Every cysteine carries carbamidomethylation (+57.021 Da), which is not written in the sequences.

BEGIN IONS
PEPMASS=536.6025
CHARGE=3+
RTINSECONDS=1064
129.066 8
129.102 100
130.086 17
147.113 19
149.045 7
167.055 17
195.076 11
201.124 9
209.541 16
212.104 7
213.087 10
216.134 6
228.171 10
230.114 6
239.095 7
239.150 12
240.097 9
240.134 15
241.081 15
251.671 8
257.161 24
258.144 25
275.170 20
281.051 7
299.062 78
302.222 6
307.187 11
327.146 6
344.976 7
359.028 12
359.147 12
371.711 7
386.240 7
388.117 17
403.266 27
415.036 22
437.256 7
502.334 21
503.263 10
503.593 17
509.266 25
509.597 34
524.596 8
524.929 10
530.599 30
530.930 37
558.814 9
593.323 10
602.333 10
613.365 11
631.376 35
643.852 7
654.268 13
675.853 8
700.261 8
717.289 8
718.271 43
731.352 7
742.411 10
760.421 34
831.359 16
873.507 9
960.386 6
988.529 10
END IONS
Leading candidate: QEM[Oxidation]SKDLEEVKQK (confidence 99%)
Modifications: oxidation on M3
Calculated mass: 1606.7872 Da
Precursor mass error: -1.0 ppm
Matched intensity: 63%
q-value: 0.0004
Order not shown by the fragments: Q1-E2
Identified fragments: 147.113 = y1+, 275.170 = y2+, 403.266 = y3+, 502.334 = y4+, 251.671 = y4++, 631.376 = y5+, 760.421 = y6+, 873.507 = y7+, 437.256 = y7++, 988.529 = y8+, 558.814 = y9++, 602.333 = y10++, 675.853 = y11++, 731.352 = b12++, 129.102 = y1-H2O+, 130.086 = y1-NH3+, 257.161 = y2-H2O+, 258.144 = y2-NH3+, 386.240 = y3-NH3+, 613.365 = y5-H2O+, 307.187 = y5-H2O++, 742.411 = y6-H2O+, 371.711 = y6-H2O++, 593.323 = y10-H2O++, 643.852 = y11-CH4SO++, 240.097 = b2-H2O+, 241.081 = b2-NH3+, 388.117 = b3-NH3+, 717.289 = b6-H2O+, 718.271 = b6-NH3+, 359.147 = b6-H2O++, 831.359 = b7-NH3+, 230.114 = a2+, 530.599 = p-H2O+++, 530.930 = p-NH3+++, 216.134 = internal SK, 228.171 = internal VK

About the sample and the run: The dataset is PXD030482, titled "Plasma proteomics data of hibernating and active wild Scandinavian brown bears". Sample: Ursus arctos arctos. Recorded for this sample: material: blood plasma (EDTA); extract: 50K MWCO filter permeate. Digestion protease: trypsin. The fragmentation method was HCD, and the measurements were made on Q Exactive HF.